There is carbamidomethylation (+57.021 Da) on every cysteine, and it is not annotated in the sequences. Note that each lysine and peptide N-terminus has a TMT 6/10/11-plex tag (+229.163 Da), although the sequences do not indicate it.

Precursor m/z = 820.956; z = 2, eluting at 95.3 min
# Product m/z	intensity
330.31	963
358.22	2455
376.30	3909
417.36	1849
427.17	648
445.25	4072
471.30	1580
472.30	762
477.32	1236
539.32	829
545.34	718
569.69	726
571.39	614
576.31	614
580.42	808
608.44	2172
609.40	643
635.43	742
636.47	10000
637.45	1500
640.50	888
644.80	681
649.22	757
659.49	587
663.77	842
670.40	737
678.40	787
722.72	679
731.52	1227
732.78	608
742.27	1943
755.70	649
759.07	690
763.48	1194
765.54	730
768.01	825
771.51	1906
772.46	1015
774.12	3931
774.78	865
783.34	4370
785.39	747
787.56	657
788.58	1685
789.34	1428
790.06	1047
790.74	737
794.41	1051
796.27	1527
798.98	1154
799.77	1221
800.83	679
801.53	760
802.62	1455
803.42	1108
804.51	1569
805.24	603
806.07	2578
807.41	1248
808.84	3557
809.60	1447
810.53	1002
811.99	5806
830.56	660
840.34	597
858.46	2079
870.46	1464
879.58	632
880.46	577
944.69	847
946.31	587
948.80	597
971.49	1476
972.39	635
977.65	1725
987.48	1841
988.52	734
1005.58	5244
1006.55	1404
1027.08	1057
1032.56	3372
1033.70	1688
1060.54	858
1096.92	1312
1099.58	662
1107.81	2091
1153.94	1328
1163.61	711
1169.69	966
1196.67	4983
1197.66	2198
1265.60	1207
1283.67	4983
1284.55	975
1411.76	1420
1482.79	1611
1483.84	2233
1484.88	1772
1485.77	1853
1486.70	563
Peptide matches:
1) QSPQTSFPYK (prob. 99%)
Molecular formula: C70[13C]8H119N15[15N]2O21 | Monoisotopic mass: 1639.8976 Da | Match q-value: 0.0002 | Protein: MAP7 domain-containing protein 3 (MAP7D3, Q8IWC1) | Protein positions: 532-541 | Neutral mass: 1639.897 Da
Peak assignments:
- 636.47: y3+
- 811.99: prec-H2O++
- 1005.58: b7+
- 1196.67: y8+
- 1283.67: y9+
- 783.34: y4+
- 445.25: b2+
- 376.30: y1+
- 358.22: b1+
- 1197.66: y8+ iso1
- 858.46: b6+
- 771.51: b5+
- 417.36: a2+
- 987.48: b7-H2O+
- 637.45: y3+ iso1
- 971.49: y6+
- 870.46: y5+
- 1006.55: b7+ iso1
- 1265.60: b9+
- 772.46: b5+ iso1
- 1284.55: y9+ iso1
- 330.31: a1+
- 539.32: y2+
- 670.40: b4+
- 765.54: y4-H2O+
- 1099.58: y7+
- 830.56: a6+
- 427.17: b2-H2O+
- 972.39: y6+ iso1

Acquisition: Organism of origin: Homo sapiens. Peptides were generated by digestion with trypsin. Fragmentation: CID; instrument: Orbitrap Fusion. Fragments were measured at unit resolution, so match them within 0.5 m/z.